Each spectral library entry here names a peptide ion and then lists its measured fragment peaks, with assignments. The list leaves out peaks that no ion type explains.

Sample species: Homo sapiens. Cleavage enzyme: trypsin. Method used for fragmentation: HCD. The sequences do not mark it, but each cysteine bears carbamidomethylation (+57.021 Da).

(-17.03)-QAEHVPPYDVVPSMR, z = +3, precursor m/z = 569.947
(110.072,11) = imm H, (136.076,29) = imm Y, (158.093,14) = y1-17, (175.120,66) = y1, (185.093,14) = internal PS
(187.108,25) = internal DV-28, (215.103,14) = internal DV, (245.627,125) = y4^2+, (289.134,18) = y2-17, (295.161,13) = y5^2+
(306.161,20) = y2, (323.153,21) = b6^2+, (371.681,22) = b7^2+, (376.152,75) = internal PYD, (393.193,75) = y3
(421.185,37) = a4, (449.179,149) = b4, (472.235,38) = y4-18, (473.206,265) = internal PPYD, (490.246,1000) = y4
(510.727,15) = b9^2+, (520.254,80) = a5, (530.237,27) = b5-18, (548.249,354) = b5, (572.274,108) = internal PPYDV
(589.315,180) = y5, (645.302,167) = b6, (671.343,24) = internal PPYDVV, (688.384,78) = y6, (742.357,11) = b7
(803.410,96) = y7, (905.417,30) = b8, (1020.445,350) = b9, (1091.525,17) = a10, (1119.515,118) = b10
Confidence: firm

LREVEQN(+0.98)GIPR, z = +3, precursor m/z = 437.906
(136.590,30) = y2^2+, (175.120,97) = y1, (240.099,42) = internal EQ-18, (249.654,37) = b4^2+, (253.168,42) = b2-17
(255.147,66) = y2-17, (258.111,34) = internal EQ, (270.194,71) = b2, (272.172,1000) = y2, (314.180,84) = b5^2+
(378.207,45) = b6^2+, (399.238,188) = b3, (442.278,869) = y4, (470.310,82) = a4, (498.307,557) = b4
(557.306,793) = y5, (627.349,765) = b5, (668.340,214) = y6-17, (685.366,219) = y6, (755.411,81) = b6
(910.425,55) = b8-17, (927.453,159) = b8
Confidence: firm